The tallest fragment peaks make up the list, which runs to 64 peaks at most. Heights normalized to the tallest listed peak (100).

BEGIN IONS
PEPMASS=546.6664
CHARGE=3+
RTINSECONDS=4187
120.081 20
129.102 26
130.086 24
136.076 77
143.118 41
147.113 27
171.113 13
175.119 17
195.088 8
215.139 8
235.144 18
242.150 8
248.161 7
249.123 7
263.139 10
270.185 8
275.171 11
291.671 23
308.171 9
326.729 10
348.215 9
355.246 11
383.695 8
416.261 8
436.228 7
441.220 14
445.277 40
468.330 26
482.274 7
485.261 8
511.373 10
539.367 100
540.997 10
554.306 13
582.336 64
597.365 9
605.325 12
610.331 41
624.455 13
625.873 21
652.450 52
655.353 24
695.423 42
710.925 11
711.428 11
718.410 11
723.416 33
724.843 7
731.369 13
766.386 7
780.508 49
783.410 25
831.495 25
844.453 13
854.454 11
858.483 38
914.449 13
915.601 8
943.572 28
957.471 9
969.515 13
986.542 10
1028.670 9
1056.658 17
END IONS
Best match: RVVIALQYIHGIGAK 99%
PTMs: none
Chemical formula: C76H128N22O18
Observed mass: 1636.977 Da
Annotation: 147.113: y1, 275.171: y3, 445.277: y5, 582.336: y6, 291.671: y6++, 695.423: y7, 348.215: y7++, 858.483: y8, 986.542: y9, 355.246: b3, 468.330: b4, 539.367: b5, 270.185: b5++, 652.450: b6, 326.729: b6++, 780.508: b7, 943.572: b8, 1056.658: b9, 597.365: b10++, 625.873: b11++, 710.925: b13++, 129.102: y1-H2O, 130.086: y1-NH3, 969.515: y9-NH3, 485.261: y9-NH3++, 120.081: b2-NH3++, 511.373: a5, 624.455: a6, 143.118: GI-CO internal, 171.113: GI internal, 195.088: HG internal, 242.150: LQ internal, 308.171: IHG internal, 136.076: imm. Y, 711.428: b13++ isotope
Apparently also in the isolation window: RDPIAGLMQTIHER, 3+, precursor 546.29. Ions: 175.119: y1, 441.220: y3, 482.274: b4, 554.306: y4, 610.331: b6, 655.353: y5, 723.416: b7, 783.410: y6, 854.454: b8, 914.449: y7

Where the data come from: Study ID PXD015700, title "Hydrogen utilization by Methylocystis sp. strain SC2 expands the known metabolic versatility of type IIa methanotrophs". The sample under study is from Methylocystis hydrogenophila. Sample details: strain: SC2; material: cells. Proteins were digested with trypsin. The mass spectrometer was Q Exactive.